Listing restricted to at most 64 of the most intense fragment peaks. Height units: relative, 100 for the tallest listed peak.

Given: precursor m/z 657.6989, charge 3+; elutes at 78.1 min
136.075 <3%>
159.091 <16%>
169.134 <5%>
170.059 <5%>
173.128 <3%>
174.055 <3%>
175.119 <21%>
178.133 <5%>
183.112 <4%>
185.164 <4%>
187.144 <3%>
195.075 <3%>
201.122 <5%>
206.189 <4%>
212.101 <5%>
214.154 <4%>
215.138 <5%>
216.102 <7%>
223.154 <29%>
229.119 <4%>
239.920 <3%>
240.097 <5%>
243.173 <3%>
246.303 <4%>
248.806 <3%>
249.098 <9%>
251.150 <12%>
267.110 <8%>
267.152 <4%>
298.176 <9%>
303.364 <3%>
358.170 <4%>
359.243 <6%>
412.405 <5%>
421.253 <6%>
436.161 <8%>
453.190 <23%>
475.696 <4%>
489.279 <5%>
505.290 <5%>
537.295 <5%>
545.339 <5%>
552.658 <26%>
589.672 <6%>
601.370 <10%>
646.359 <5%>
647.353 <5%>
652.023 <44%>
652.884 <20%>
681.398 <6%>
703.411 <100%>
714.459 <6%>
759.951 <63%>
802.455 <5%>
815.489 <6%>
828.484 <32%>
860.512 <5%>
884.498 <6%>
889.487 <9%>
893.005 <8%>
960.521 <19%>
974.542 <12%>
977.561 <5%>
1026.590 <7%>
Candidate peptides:
- WEHITTLIASLREFVR, 0.99
Chemical formula: C91H143N25O24 | Monoisotopic mass: 1970.0738 Da | Mass error: +0.6 ppm | Backbone bonds with an ion: 8 of 15 | Protein: mitogen-activated protein kinase kinase kinase (MAP3K5, A0A8C0M897) | Position in protein: 1076-1091 | Species: Canis lupus | Order taken from the database: T6-I8, A9-E13, F14-V15
Assignments: 159.09 -> imm W; 173.13 -> internal SL-CO; 175.12 -> y1+; 183.11 -> internal SL-H2O; 187.14 -> internal IT-CO; 201.12 -> internal SL; 215.14 -> internal IT; 223.15 -> internal HI-CO; 249.10 -> internal EH-H2O; 251.15 -> internal HI; 267.11 -> internal EH; 421.25 -> y3+; 453.19 -> b3+; 489.28 -> y8++; 552.66 -> y14+++; 652.02 -> precursor-NH3+++; 652.88 -> y11++; 703.41 -> y12++; 759.95 -> y13++; 802.46 -> y6-NH3+; 828.48 -> y14++; 884.50 -> y15-NH3++; 889.49 -> y7-NH3+; 893.01 -> y15++; 960.52 -> y8-NH3+; 977.56 -> y8+

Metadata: Organism of origin: Canis lupus familiaris. Experimental condition: strain: MDCK; material: cells; genotype: FLAG-tagged ASK1 stable expression with tetracycline-inducible Scrib shRNA; extract: biotin switch, anti-FLAG immunoprecipitation of ASK1, trypsin digest. Proteins were proteolysed with trypsin. MS/MS acquired on Q Exactive.